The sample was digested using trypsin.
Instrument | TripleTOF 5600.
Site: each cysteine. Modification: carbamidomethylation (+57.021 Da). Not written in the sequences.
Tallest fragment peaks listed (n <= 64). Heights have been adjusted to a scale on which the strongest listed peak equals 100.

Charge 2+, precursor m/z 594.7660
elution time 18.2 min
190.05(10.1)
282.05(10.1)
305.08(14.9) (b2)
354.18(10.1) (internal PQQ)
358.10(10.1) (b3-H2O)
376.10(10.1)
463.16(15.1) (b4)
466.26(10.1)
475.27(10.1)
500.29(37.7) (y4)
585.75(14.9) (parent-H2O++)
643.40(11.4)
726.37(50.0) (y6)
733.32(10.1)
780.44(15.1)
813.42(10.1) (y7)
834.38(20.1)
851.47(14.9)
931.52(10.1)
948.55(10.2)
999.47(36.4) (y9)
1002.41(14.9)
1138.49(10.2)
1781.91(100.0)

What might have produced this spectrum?
(+42.01)-M(+15.99)DASPEPQQK (99%)

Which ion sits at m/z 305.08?
The ion b2 accounts for m/z 305.08: the first 2 residues (MD), charge 1+.

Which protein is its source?
Sulfate anion transporter 1 (Slc26a1, P58735), residues 1 to 10.